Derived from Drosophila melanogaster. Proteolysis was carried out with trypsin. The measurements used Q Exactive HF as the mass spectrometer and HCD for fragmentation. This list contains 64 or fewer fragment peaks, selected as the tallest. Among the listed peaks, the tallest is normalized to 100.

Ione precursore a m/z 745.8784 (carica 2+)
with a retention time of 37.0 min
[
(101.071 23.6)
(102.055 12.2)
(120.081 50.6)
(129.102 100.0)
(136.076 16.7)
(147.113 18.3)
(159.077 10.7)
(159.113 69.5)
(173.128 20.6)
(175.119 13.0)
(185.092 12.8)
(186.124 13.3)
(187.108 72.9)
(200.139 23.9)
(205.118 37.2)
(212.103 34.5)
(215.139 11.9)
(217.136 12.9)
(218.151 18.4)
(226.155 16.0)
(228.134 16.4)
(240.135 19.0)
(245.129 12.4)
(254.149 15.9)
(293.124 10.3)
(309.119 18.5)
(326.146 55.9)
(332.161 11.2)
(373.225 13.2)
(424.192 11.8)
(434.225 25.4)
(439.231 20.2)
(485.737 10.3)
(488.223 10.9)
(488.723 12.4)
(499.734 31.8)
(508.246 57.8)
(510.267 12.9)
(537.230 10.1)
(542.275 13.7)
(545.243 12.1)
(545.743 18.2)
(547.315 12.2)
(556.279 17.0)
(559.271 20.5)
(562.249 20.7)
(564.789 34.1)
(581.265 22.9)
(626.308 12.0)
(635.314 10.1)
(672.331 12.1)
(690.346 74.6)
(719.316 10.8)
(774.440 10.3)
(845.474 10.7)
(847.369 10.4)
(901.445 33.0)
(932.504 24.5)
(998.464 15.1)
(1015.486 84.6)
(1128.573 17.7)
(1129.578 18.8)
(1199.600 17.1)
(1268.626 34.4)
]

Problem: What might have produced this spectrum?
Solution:
1. KPFSTEPNNLASVS, probability 0.99

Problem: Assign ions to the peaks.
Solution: 1015.486 [b9]; 690.346 [b6]; 187.108 [y2-H2O]; 508.246 [b9^2+]; 326.146 [int. PNN]; 120.081 [immonium F]; 205.118 [y2]; 212.103 [int. PN]; 1268.626 [b12-H2O]; 564.789 [b10^2+]; 901.445 [b8]; 499.734 [b9-NH3^2+]; 200.139 [int. NL-CO]; 562.249 [int. PFSTE]; 439.231 [int. PNNL]; 1129.578 [b10 isotope]; 1128.573 [b10]; 1199.600 [b11]; 556.279 [b10-NH3^2+]; 228.134 [int. NL]; 226.155 [b2]; 998.464 [b9-NH3]; 373.225 [b3]; 217.136 [int. PF-CO]; 510.267 [int. PNNLA]; 245.129 [int. PF]; 102.055 [immonium E]; 672.331 [b6-H2O]; 332.161 [int. PFS]; 159.077 [int. AS]; 635.314 [b12-NH3^2+]

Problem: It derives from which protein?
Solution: Large ribosomal subunit protein eL28 (RpL28, Q9VZS5), residues 27 to 40; it is shared, with other genes numbering 1.

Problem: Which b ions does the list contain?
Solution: b2, b3, b6, b8, b9, b10 and b11.